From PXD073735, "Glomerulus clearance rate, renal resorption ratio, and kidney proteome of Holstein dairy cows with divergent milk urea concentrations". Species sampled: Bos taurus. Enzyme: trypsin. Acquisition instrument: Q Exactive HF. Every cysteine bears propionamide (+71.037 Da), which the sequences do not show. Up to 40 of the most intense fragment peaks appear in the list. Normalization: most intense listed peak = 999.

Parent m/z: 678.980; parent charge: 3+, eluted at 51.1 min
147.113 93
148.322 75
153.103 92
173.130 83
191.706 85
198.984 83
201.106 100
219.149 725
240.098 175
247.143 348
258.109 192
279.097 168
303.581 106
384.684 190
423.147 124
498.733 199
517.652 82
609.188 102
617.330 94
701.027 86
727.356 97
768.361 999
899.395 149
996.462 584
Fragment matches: y1 147.113; a2 219.149; internal EQ-H2O 240.098; b2 247.143; internal EQ 258.109; internal YD 279.097; y7++ 384.684; y9++ 498.733; b5 617.330; y7 768.361; y8 899.395; y9 996.462
Top hit: FVEQLGSYDPMPNSHGEK - fairly confident
Elemental formula: C89H131N23O30S
Monoisotopic mass: 2033.9153 Da
Matched intensity: 78%
Bonds covered: 6 of 17
From protein: Small ribosomal subunit protein bS16m (MRPS16, P82915)
Protein positions: 47-64
Measured neutral mass: 2033.918 Da
Residues whose order the peaks leave open: F1-V2, E3-L5, G6-D9, P12-E17